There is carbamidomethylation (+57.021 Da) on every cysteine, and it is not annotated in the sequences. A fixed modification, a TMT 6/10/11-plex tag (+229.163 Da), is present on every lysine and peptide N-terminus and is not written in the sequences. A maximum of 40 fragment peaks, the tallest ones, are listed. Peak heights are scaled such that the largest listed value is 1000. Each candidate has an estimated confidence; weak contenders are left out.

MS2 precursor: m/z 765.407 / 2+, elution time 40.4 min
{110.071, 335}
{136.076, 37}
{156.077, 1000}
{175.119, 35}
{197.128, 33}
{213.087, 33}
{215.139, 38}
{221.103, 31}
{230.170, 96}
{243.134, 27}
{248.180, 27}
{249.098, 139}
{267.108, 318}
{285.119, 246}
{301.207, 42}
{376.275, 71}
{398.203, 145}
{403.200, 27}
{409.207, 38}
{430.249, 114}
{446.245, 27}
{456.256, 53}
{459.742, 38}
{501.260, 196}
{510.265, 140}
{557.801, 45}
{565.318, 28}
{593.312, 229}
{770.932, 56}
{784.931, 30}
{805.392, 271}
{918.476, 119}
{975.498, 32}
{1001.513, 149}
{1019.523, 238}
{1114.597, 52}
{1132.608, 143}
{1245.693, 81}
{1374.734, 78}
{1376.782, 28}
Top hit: AEYPDITIIEH
Estimated confidence: near certain
Modifications: only the fixed ones
Molecular formula: C67[13C]4H109N14[15N]O22
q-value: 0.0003
Protein match: Indolepyruvate ferredoxin oxidoreductase (DQK91_13380, A0A6P1ZF46)
Protein positions: 109-119
Precursor neutral mass: 1528.799 Da
Order not fixed by the main ion series: P4-D5
Interpreted peaks: 156.08 = y1 | 110.07 = imm. H | 267.11 = y2-H2O | 805.39 = b5 | 285.12 = y2 | 1019.52 = b7 | 593.31 = b3 | 1001.51 = b7-H2O | 398.20 = y3 | 1132.61 = b8 | 918.48 = b6 | 430.25 = b2 | 230.17 = intact tag | 1245.69 = b9 | 1374.73 = b10 | 1114.60 = b8-H2O | 301.21 = b1 | 215.14 = internal IT | 136.08 = imm. Y | 213.09 = internal PD | 197.13 = internal IT-H2O | 565.32 = a3 | 243.13 = internal IE

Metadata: The sample analysed here came from Oceanidesulfovibrio marinus. Recorded for this sample: run type: fraction series; strain: CS1; material: cells. The protease used was trypsin. Spectra were acquired by HCD fragmentation; the instrument was Q Exactive Plus.